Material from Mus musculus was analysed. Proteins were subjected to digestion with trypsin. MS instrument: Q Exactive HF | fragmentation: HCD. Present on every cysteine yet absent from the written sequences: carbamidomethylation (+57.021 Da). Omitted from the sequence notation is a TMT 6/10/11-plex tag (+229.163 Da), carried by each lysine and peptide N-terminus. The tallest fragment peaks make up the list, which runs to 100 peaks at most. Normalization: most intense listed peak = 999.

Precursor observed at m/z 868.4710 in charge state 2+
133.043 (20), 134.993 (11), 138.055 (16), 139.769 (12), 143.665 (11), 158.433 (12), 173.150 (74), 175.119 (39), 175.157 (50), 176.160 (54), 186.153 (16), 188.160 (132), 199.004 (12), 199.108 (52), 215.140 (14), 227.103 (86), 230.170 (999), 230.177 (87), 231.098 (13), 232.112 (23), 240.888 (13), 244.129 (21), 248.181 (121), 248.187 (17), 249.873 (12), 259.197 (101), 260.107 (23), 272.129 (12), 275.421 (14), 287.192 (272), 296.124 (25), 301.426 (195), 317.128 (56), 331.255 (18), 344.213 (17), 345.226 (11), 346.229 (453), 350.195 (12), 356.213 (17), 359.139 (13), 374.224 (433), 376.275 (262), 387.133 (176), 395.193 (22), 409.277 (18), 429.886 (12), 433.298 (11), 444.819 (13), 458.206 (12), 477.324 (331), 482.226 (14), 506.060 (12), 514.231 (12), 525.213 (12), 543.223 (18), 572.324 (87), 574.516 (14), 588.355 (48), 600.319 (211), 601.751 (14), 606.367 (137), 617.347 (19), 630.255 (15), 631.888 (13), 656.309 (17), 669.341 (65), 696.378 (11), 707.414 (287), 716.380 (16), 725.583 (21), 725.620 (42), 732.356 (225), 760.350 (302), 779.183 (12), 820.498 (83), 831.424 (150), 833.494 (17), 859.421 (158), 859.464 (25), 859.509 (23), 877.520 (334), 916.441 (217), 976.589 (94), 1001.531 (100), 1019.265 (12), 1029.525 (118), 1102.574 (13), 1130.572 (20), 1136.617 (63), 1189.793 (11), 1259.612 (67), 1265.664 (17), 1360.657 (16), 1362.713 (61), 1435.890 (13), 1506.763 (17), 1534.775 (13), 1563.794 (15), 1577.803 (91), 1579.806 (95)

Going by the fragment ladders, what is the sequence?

The neutral mass of the precursor (m/z 868.4710, 2+) is 1734.927 Da.

We read the y series from the C-terminus, starting from water plus a proton (19.018):
y1 376.275: +357.257 = K(+229.16)
y2 477.324: +101.049 = T
y3 606.367: +129.043 = E
y4 707.414: +101.047 = T
y5 820.498: +113.084 = L/I
y6 877.520: +57.022 = G
y7 976.589: +99.069 = V
y8 1136.617: +160.028 = C(+57.02)
y9 1265.664: +129.047 = E
y10 1362.713: +97.049 = P
From the final y ion to the whole peptide (MH+): 373.22 = maybe G + S, after taking off the terminal +229.16; order not shown

Reading the b ions from the N-terminus, with a proton (1.007) as the start:
b1 287.192: +286.185 = G with the terminal +229.16
b2 374.224: +87.032 = S
b4 600.319: +226.095 = maybe E + P; order not shown
b5 760.350: +160.031 = C(+57.02)
b6 859.421: +99.071 = V
b7 916.441: +57.020 = G
b8 1029.525: +113.084 = L/I
b9 1130.572: +101.047 = T
b10 1259.612: +129.040 = E
b11 1360.657: +101.045 = T
Taking water and the last b ion from MH+ leaves 357.27 = K(+229.16)

The matched sequence, GSPECVGLTETK, has a theoretical mass of 1734.923 Da. Telling L from I takes more than these masses.

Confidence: confident
Assignments: 376.28: y1, 477.32: y2, 606.37: y3, 707.41: y4, 820.50: y5, 877.52: y6, 976.59: y7, 1136.62: y8, 1265.66: y9, 1362.71: y10, 287.19: b1, 374.22: b2, 600.32: b4, 760.35: b5, 859.42: b6, 916.44: b7, 1029.53: b8, 1130.57: b9, 1259.61: b10, 1360.66: b11, 588.36: y3-18, 859.51: y6-18, 356.21: b2-18, 259.20: a1, 346.23: a2, 572.32: a4, 732.36: a5, 831.42: a6, 1001.53: a8, 1102.57: a9, 859.46: parent-18^2, 199.11: internal-PE-28, 215.14: internal-LT, 227.10: internal-PE, 231.10: internal-TE, 232.11: internal-CV-28, 260.11: internal-CV, 317.13: internal-CVG, 387.13: internal-PEC, 543.22: internal-PECVG, 656.31: internal-PECVGL, 133.04: immonium C(cam), 230.17: whole tag